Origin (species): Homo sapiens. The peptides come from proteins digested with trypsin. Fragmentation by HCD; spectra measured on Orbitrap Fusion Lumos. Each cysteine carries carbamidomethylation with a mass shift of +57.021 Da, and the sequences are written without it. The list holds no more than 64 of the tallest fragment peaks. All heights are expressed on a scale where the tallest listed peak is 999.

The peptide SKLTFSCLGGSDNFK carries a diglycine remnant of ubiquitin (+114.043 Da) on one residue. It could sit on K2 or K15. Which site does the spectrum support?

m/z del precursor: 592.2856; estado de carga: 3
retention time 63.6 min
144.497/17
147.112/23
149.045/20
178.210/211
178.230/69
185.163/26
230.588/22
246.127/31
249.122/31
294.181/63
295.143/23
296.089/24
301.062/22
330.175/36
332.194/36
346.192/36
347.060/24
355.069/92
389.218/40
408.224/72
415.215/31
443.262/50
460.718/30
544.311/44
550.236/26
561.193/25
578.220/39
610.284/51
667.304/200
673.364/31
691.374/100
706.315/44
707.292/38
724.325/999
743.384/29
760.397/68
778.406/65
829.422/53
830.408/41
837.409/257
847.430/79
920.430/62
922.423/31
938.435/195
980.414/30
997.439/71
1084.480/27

K2 fits y6 at 667.304, y8 at 837.409 and b7 at 938.435; the alternative, K15, fails to. The modified residue is K2: SK[+114.0429]LTFSCLGGSDNFK.

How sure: 0.99
Assigned peaks:
  147.112 y1
  294.181 y2
  408.224 y3
  610.284 y5
  667.304 y6
  724.325 y7
  837.409 y8
  997.439 y9
  1084.480 y10
  330.175 b2
  443.262 b3
  544.311 b4
  691.374 b5
  346.192 b5(2+)
  778.406 b6
  938.435 b7
  706.315 y7-H2O
  707.292 y7-NH3
  980.414 y9-NH3
  673.364 b5-H2O
  760.397 b6-H2O
  920.430 b7-H2O
  460.718 b7-H2O(2+)
  249.122 internal TF